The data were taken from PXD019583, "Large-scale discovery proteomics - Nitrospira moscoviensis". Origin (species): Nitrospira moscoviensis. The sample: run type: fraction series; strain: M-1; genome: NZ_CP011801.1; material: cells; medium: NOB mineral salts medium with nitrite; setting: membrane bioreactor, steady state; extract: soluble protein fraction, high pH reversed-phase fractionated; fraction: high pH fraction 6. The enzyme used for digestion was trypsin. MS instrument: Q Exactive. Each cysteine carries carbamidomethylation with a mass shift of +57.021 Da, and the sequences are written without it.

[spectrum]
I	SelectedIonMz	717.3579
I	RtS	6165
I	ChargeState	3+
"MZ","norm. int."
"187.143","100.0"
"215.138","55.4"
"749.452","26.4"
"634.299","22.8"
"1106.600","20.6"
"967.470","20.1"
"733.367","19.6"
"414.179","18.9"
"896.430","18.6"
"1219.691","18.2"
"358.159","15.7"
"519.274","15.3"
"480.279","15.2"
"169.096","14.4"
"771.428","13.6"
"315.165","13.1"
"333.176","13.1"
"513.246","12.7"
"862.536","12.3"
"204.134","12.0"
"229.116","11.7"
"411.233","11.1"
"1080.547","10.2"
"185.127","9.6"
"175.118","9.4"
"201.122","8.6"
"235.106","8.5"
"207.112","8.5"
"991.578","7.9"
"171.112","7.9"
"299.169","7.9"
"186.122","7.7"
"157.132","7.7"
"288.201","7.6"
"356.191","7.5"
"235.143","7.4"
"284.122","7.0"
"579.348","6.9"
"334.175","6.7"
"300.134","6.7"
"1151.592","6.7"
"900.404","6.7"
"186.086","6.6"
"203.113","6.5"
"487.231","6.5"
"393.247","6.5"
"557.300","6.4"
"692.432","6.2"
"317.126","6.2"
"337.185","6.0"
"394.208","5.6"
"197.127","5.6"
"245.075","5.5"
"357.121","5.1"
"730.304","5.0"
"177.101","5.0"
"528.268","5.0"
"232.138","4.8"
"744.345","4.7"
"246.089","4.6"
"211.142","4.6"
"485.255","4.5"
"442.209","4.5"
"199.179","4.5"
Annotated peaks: {"204.134": "y2", "333.176": "y3", "519.274": "y5", "634.299": "y6", "733.367": "y7", "896.430": "y8", "967.470": "y9", "1080.547": "y10", "1151.592": "y11", "171.112": "b2", "299.169": "b3", "356.191": "b4", "487.231": "b5", "900.404": "b9", "186.122": "y2-H2O", "315.165": "y3-H2O", "300.134": "internal MPA", "317.126": "internal QGM", "334.175": "internal AYV", "414.179": "internal QGMP", "513.246": "internal PAMNV"}
Likeliest peptide: GIQGMPAMNVALAYVDSVEGK
Match probability: 99%
Chemical formula: C93H152N24O30S2 | Precursor error: -1.3 ppm | Bonds covered: 14 of 20 | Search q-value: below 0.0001 | Organism: Nitrospira moscoviensis | Precursor neutral mass: 2149.052 Da | Stretches of unproven order: G1-I2, P6-N9, S17-V18, G20-K21